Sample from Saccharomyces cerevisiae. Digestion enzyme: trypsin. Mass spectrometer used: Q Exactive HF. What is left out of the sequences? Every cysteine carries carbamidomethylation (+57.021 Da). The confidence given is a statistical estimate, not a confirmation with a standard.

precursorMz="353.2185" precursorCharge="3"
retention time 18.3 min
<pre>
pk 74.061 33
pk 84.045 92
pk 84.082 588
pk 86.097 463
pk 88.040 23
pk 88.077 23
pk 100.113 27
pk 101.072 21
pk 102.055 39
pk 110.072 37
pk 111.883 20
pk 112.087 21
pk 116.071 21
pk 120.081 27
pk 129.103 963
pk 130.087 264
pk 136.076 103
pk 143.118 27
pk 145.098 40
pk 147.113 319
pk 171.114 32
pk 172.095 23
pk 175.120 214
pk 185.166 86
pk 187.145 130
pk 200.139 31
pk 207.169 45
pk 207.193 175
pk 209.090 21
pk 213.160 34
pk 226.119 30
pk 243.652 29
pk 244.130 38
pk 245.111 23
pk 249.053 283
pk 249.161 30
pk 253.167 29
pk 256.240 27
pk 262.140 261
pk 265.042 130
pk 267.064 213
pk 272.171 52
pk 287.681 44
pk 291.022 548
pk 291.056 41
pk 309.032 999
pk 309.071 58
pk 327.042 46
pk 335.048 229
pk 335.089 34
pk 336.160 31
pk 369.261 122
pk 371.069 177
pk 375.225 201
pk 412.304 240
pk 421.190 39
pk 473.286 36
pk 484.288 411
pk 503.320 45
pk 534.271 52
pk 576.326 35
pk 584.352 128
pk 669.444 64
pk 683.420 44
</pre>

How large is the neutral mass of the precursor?
Neutral mass = 3 × (m/z − 1.00728) = 1056.634 Da.

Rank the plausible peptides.
VLRDAKLDK
Confidence: almost certain, 99%

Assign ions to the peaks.
129.103 (y1-H2O) | 84.082 (imm. K-NH3) | 86.097 (imm. L/I) | 484.288 (b4) | 147.113 (y1) | 130.087 (y1-NH3) | 262.140 (y2) | 375.225 (y3) | 369.261 (b3) | 185.166 (a2) | 503.320 (y4) | 287.681 (y5++) | 683.420 (b6) | 244.130 (y2-H2O) | 213.160 (b2) | 74.061 (y1++) | 243.652 (y4-NH3++) | 245.111 (y2-NH3) | 88.040 (imm. D) | 112.087 (imm. R-NH3)

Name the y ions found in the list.
y1, y2, y3, y4 and y5.